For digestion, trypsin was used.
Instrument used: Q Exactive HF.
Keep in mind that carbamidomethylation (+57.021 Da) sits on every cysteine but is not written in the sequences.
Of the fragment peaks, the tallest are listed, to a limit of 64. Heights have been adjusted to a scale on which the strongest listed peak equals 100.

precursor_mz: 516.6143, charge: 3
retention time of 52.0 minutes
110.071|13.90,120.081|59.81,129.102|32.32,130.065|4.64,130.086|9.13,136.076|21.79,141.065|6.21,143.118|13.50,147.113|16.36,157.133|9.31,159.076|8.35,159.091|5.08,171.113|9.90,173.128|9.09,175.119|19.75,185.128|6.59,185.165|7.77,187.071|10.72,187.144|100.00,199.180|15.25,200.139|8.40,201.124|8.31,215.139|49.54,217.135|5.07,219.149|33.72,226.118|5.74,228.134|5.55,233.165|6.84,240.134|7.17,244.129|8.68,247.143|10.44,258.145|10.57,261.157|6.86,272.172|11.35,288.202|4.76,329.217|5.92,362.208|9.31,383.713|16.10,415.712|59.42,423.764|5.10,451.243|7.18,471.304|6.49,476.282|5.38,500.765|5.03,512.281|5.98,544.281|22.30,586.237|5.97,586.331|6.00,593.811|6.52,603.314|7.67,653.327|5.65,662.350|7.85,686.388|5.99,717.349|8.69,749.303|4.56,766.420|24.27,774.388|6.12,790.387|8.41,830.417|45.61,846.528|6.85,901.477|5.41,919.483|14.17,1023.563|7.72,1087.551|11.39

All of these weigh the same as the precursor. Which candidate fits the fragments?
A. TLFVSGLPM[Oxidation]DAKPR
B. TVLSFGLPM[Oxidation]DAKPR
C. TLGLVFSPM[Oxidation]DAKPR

(A)

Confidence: confident, 99%
Fragment matches: 175.12 [y1] | 272.17 [y2] | 471.30 [y4] | 586.33 [y5] | 830.42 [y7] | 415.71 [y7^2] | 500.77 [y9^2] | 1087.55 [y10] | 544.28 [y10^2] | 593.81 [y11^2] | 215.14 [b2] | 362.21 [b3] | 766.42 [y7-CH4SO] | 383.71 [y7-CH4SO^2] | 1023.56 [y10-CH4SO] | 512.28 [y10-CH4SO^2] | 187.14 [a2] | 143.12 [internal GL-CO] | 159.08 [internal DA-CO] | 171.11 [internal GL] | 187.07 [internal DA] | 200.14 [internal AK] | 219.15 [internal FV-CO] | 226.12 [internal VSG-H2O] | 240.13 [internal SGL-H2O] | 244.13 [internal VSG] | 247.14 [internal FV] | 258.15 [internal SGL] | 120.08 [immonium F]